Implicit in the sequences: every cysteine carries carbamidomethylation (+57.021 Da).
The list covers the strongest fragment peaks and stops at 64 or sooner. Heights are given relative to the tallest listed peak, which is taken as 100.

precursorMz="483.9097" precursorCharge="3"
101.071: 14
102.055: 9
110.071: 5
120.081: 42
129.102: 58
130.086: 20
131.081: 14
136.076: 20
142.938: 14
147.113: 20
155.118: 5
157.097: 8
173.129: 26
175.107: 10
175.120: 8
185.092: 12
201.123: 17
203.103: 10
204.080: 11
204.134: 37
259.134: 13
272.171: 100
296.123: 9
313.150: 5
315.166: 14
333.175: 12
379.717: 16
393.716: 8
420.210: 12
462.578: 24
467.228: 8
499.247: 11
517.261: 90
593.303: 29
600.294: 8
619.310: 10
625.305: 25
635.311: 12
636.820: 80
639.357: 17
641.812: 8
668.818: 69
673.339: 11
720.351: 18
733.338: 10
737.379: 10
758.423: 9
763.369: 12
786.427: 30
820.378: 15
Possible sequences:
#1 ISNRPAFM[+15.9949]PSEGK - 50%
#2 LSNRPAFM[+15.9949]PSEGK - 50%
These differ only by I and L, which have the same mass.
Observed mass: 1448.707 Da
Annotated peaks (top candidate): immonium E at 102.055 | immonium F at 120.081 | y1-H2O at 129.102 | y1-NH3 at 130.086 | y1 at 147.113 | int(PS-CO) at 157.097 | a2 at 173.129 | int(PS) at 185.092 | b2 at 201.123 | y2 at 204.134 | y5²⁺ at 259.134 | b3 at 315.166 | y3 at 333.175 | b7²⁺ at 393.716 | y4 at 420.210 | prec-CH4SO³⁺ at 462.578 | y5-H2O at 499.247 | y5 at 517.261 | y11-CH4SO²⁺ at 593.303 | y6-CH4SO at 600.294 | y11²⁺ at 625.305 | y12-CH4SO²⁺ at 636.820 | b6 at 639.357 | y12²⁺ at 668.818 | b7 at 786.427

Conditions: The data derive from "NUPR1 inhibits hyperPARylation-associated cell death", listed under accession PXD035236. Sample source (organism): Homo sapiens. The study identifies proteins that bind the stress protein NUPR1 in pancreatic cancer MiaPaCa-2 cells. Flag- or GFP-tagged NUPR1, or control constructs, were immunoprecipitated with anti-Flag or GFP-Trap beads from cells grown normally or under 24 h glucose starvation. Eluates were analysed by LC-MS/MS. Recorded for this sample: strain: MiaPaCa-2; material: cell lysate immunoprecipitate; genotype: GFP-NUPR1 overexpression; treatment: control (complete DMEM); time: 24 h; extract: anti-GFP immunoprecipitation (GFP-Trap). Digestion enzyme: trypsin. Spectra were recorded on Q Exactive Plus using HCD fragmentation.